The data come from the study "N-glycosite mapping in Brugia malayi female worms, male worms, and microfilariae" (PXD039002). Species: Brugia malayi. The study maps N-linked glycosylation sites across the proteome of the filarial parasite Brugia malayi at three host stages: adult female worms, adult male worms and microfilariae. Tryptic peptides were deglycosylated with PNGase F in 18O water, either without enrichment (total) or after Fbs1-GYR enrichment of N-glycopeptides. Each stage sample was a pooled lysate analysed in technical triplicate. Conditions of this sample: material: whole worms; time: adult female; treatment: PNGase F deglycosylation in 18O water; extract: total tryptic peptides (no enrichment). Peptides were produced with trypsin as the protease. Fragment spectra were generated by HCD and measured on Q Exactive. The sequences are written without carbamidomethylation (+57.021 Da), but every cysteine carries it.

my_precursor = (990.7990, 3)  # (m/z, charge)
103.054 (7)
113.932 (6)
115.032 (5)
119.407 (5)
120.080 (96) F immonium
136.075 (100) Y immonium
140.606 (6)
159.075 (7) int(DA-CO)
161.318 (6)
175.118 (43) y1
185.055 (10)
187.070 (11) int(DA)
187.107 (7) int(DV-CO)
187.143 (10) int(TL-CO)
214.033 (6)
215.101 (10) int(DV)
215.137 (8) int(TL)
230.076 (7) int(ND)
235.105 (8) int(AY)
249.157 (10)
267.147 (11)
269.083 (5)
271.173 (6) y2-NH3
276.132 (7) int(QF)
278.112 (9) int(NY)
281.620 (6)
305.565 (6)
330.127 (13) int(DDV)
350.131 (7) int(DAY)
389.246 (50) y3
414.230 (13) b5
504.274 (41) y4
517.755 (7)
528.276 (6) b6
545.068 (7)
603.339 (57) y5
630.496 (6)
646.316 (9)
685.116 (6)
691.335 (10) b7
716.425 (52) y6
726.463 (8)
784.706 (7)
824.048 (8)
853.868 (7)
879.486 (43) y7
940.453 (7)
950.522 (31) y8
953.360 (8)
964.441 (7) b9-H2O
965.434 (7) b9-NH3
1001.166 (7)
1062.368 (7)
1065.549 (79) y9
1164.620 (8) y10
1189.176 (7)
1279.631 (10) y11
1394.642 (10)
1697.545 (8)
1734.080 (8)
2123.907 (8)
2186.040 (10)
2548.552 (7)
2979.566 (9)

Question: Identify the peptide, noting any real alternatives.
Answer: LSGGVNYYQFFNDADDVDAYLVDTLR
Confidence: confident, 99%

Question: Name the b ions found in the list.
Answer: b5, b6 and b7.

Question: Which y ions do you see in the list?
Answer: y1, y3, y4, y5, y6, y7, y8, y9, y10 and y11.